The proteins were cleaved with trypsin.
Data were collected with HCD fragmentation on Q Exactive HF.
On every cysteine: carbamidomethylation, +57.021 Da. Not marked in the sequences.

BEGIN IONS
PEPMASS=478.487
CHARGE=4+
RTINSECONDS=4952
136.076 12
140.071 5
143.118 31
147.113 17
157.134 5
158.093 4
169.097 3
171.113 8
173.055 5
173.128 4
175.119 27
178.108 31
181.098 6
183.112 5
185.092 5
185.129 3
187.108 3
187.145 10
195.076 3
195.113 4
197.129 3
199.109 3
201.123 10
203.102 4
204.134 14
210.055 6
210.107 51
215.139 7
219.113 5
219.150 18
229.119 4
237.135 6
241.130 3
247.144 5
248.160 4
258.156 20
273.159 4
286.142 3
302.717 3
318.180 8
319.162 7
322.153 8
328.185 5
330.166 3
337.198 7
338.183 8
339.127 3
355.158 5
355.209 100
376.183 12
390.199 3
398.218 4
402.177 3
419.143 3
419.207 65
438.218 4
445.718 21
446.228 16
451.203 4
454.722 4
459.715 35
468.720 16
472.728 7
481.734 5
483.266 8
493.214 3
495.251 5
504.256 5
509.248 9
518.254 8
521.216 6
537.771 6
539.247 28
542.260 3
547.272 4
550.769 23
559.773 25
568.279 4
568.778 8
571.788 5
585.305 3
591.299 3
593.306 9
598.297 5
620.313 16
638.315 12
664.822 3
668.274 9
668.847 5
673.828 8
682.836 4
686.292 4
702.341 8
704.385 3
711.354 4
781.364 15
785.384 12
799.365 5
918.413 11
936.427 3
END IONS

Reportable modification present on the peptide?
Yes, it carries oxidation on M16.

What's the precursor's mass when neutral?
Computed: 1909.919 Da. Method: (m/z − 1.00728) × 4.

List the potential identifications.
ETGNHFIHVTLDGAPM(+15.99)R 0.99

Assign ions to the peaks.
158.093: y1-NH3
175.119: y1
178.108: y3-CH4SO^2
203.102: a2
210.107: y3^2
258.156: y2-CH4SO
286.142: int(LDG)
322.153: y2
330.166: int(TLD)
338.183: int(HVT)
355.209: y3-CH4SO
398.218: int(HFI)
402.177: y3-NH3
419.207: y3
446.228: y16^4
459.715: b8-H2O^2
468.720: b8^2
483.266: y5-CH4SO
509.248: b9-H2O^2
518.254: b9^2
521.216: b5-H2O
547.272: y5
559.773: b10-H2O^2
568.778: b10^2
598.297: y6-CH4SO
668.274: b6-H2O
673.828: b12-H2O^2
682.836: b12^2
686.292: b6
702.341: b13-H2O^2
711.354: b13^2
781.364: b7-H2O
799.365: b7
918.413: b8-H2O
936.427: b8